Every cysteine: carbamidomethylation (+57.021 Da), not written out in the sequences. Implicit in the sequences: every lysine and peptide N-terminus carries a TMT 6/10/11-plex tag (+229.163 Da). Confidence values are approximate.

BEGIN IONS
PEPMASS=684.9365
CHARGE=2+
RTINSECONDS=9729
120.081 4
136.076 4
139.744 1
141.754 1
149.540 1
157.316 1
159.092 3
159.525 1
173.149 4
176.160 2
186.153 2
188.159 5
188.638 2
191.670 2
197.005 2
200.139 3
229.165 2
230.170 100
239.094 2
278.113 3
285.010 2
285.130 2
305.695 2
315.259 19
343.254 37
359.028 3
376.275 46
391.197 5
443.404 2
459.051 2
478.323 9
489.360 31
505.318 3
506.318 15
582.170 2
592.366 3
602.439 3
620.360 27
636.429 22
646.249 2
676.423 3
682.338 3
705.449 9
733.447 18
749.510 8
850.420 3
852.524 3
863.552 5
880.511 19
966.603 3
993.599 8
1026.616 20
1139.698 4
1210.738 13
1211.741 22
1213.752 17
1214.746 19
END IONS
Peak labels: y1 (376.275); y2 (489.360); y3 (636.429); y4 (749.510); y5 (863.552); y6 (1026.616); b1 (343.254); b2 (506.318); b3 (620.360); b4 (733.447); b5 (880.511); b6 (993.599); a1 (315.259); a2 (478.323); a3 (592.366); a4 (705.449); precursor-NH3++ (676.423); internal YN (278.113); internal YNL (391.197); Imm-F (120.081); Imm-Y (136.076); intact tag (230.170)
Best hit: LYNLFLK
Conf.: 0.99
Other candidates: nothing close
Modifications: only the fixed ones
Formula: C62[13C]8H111N11[15N]2O14
Calculated monoisotopic mass: 1367.8583 Da
Error: +0.1 ppm
Bond coverage: 6 of 6
Protein match: Succinate--CoA ligase [GDP-forming] subunit beta, mitochondrial (SUCLG2, Q96I99)
Precursor neutral mass: 1367.858 Da
Residues whose order the peaks leave open: none

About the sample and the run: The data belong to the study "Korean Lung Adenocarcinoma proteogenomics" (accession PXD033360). The sample material stems from Homo sapiens. Protease: trypsin. Measured on Q Exactive (HCD).